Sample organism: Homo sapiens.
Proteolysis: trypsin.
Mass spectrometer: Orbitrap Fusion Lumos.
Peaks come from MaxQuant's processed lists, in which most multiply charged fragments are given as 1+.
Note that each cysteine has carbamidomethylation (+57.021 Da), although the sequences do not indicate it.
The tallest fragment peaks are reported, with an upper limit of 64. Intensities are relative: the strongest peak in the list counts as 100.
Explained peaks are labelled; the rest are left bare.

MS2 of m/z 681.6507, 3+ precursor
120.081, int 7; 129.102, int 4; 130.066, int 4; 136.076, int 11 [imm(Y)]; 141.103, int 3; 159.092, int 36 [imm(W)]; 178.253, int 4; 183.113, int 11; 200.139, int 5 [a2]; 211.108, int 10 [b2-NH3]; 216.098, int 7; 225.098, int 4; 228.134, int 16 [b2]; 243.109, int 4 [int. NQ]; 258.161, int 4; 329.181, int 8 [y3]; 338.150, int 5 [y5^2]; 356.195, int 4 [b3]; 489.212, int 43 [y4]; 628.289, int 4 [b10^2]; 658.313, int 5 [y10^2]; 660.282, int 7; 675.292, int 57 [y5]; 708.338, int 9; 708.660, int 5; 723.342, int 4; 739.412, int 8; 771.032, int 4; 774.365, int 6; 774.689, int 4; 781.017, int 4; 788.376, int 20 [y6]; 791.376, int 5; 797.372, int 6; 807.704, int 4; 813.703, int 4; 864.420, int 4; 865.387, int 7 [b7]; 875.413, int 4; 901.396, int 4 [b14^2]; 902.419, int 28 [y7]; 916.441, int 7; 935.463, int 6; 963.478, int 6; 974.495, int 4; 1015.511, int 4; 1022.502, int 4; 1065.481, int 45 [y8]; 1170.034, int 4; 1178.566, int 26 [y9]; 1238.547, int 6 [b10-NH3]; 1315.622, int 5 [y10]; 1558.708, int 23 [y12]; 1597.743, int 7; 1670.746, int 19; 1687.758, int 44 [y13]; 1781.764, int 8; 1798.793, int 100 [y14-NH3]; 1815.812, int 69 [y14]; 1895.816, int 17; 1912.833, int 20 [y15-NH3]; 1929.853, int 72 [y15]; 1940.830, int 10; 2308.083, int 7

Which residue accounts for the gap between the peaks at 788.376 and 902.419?
Gap: 114.043 | Match: asparagine (N) | Residue mass: 114.043

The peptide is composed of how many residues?
Residue count: 16.

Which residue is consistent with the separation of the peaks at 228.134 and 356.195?
The step is 128.061; glutamine (Q) has residue mass 128.059 and matches it.

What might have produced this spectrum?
{"LNQENEHIYNLWCSGR(+10)": "almost certain, 99%"}